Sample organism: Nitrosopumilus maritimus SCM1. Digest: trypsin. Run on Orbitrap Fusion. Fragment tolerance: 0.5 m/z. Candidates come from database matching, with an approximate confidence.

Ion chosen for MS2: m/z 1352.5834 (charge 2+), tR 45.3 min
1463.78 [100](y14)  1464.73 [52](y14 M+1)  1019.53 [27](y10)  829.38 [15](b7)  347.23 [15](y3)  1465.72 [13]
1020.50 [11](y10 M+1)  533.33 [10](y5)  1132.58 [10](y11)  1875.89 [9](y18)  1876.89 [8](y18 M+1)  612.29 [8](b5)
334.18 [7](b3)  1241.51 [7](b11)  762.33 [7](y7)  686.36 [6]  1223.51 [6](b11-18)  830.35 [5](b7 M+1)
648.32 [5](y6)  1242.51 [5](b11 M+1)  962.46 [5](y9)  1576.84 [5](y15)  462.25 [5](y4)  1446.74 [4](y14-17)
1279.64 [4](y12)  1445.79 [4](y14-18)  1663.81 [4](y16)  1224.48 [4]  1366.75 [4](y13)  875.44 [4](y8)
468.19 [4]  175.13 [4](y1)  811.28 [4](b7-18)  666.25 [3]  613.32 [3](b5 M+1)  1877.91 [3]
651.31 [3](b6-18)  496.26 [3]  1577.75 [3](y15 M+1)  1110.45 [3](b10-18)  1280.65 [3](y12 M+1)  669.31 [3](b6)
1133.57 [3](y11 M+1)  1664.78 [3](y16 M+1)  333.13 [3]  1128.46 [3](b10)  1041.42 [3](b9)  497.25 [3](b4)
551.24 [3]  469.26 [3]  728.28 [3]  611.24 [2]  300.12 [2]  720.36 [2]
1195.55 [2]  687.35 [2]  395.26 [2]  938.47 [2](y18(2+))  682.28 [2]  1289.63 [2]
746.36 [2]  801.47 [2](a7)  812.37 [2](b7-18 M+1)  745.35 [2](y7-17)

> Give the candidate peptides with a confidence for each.
FADYDGC[Carbamidomethyl]PDSIPSFIGSLNDADGDR
Match confidence: 0.99